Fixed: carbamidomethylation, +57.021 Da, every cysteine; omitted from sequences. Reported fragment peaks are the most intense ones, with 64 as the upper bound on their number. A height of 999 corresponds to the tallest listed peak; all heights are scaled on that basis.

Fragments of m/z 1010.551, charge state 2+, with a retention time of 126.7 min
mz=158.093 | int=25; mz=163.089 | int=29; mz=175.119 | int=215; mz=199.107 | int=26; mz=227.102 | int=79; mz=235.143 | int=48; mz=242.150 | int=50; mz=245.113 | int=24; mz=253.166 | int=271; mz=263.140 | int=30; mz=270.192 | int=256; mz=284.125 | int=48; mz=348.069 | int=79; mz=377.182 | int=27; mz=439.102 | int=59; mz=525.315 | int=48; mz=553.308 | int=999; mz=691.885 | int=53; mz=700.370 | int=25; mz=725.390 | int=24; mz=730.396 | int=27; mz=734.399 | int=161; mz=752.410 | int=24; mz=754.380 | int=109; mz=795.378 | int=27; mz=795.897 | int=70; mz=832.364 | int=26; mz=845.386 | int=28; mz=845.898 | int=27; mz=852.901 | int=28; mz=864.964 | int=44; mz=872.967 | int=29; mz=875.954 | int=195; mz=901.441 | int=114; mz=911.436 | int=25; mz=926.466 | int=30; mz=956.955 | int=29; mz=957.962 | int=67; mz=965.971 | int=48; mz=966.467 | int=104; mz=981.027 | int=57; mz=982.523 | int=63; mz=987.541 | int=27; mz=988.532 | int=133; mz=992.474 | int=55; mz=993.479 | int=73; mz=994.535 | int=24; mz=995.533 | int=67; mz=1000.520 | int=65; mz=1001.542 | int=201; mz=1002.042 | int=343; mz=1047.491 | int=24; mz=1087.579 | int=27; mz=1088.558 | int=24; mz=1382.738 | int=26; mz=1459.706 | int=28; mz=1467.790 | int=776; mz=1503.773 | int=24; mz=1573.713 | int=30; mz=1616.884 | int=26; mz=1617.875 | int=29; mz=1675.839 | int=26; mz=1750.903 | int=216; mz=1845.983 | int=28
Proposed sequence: LRPGEPPSVSGGQQLLQTR
Assignment confidence: 0.90
PTMs: none
Share of listed intensity explained: 69%
Backbone bonds with an ion: 7 of 18
Ions assigned: 158.09: y(1)-NH3; 175.12: y(1); 199.11: EP-CO internal; 227.10: EP internal; 242.15: QL internal; 253.17: b(2)-NH3; 270.19: b(2); 284.13: PGE internal; 525.32: a(5); 553.31: b(5); 725.39: y(14)-H2O²⁺; 730.40: b(7)-NH3; 734.40: y(14)²⁺; 872.97: b(17)²⁺; 875.95: y(17)²⁺; 1001.54: precursor-H2O²⁺; 1002.04: precursor-NH3²⁺; 1087.58: y(10); 1467.79: y(14); 1503.77: b(15); 1616.88: b(16); 1617.88: b(16) 13C; 1750.90: y(17); 1845.98: b(18)

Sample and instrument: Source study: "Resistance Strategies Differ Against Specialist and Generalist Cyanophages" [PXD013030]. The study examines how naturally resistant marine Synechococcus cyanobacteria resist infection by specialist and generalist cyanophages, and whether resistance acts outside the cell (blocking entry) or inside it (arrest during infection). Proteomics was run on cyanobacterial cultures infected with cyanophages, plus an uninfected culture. Sample conditions: organism: Synechococcus; treatment: cyanophage infection. Proteolysis: trypsin. MS/MS on Q Exactive, fragmentation by HCD.